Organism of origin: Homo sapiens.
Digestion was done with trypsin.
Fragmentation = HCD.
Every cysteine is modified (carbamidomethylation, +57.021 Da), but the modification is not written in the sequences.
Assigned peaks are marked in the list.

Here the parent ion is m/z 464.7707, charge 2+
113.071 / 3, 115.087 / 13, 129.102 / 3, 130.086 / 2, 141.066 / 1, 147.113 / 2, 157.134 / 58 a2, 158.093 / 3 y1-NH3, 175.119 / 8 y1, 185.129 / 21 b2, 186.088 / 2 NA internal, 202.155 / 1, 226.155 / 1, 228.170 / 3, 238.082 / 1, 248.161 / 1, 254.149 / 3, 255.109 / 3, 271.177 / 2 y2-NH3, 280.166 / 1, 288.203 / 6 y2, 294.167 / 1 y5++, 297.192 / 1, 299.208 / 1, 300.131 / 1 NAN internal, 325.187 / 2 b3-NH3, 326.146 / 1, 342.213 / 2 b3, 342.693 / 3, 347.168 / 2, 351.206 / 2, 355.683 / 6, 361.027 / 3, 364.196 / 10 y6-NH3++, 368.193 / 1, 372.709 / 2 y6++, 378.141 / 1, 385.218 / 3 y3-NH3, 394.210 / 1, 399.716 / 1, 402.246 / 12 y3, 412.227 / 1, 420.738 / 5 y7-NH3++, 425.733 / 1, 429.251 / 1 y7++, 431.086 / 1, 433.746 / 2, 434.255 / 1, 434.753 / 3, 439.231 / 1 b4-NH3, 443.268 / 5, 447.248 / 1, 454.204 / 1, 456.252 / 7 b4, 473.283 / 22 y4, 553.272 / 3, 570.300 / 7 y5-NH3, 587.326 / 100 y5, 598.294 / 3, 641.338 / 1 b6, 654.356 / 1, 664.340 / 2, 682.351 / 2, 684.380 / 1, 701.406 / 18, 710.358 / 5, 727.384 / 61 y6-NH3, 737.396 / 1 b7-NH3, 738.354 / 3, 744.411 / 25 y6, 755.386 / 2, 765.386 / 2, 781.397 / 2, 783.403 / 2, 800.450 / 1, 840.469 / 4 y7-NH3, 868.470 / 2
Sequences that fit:
1. ALR(cit)NANLR: 0.80
2. ALRN(deam)ANLR: 0.15
Protein: Platelet-derived growth factor D (PDGFD, Q9GZP0)
Protein positions: 32-39
Organism: Homo sapiens
Measured neutral mass: 927.527 Da